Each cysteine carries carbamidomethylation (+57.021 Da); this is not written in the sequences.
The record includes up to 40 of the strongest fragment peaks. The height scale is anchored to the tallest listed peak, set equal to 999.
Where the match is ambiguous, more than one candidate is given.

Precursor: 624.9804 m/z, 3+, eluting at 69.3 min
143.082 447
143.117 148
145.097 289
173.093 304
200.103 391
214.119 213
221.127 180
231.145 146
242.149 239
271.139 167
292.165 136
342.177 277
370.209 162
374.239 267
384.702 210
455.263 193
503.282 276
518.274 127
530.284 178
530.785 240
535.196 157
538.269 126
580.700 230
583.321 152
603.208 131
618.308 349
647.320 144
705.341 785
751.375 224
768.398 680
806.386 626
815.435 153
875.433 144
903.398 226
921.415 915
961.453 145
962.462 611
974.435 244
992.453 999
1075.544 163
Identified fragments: 374.239 [y3 +NLK], 503.282 [y4 +E], 618.308 [y5 +D], 705.341 [y6 +S], 806.386 [y7 +T], 921.415 [y8 +D], 992.453 [y9 +A], 143.082 [b2 +AA], 214.119 [b3 +A], 342.177 [b4 +Q], 455.263 [b5 +L], 583.321 [b6 +Q], 768.398 [b8 +QG], 903.398 [y8-H2O], 974.435 [y9-H2O], 751.375 [b8-NH3], 200.103 [int. AQ], 242.149 [int. QL], 271.139 [int. AAQ], 370.209 [int. QLQ]
Leading candidate: AAAQLQQGLADTSDENLK - very strong, 99%
Monoisotopic mass: 1871.9225 Da; Precursor error: -1.7 ppm; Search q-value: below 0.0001; Protein: Ancillary SecYEG translocon subunit (yfgM, P76576); Residues: 107-124; Organism: Escherichia coli

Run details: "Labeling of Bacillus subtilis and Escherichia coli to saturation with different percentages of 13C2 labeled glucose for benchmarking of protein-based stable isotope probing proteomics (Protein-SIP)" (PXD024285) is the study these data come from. Organisms in this study: Escherichia coli and Bacillus subtilis subsp. subtilis 6051-HGW. Cell pellets lysed in SDS/DTT buffer at 95 °C, FASP tryptic digestion; 400-800 ng peptides on C18 precolumn and 50 cm PepMap C18 column, 140 min gradient, Q Exactive Plus, MS1 resolution 70,000, data-dependent MS/MS. The sample: strain: K12; material: cells; medium: M9 minimal medium with glucose; treatment: glucose-2-13C labeling; dose: 0% 13C2 glucose (natural abundance). The digesting enzyme was trypsin. MS instrument: Q Exactive Plus | fragmentation: HCD.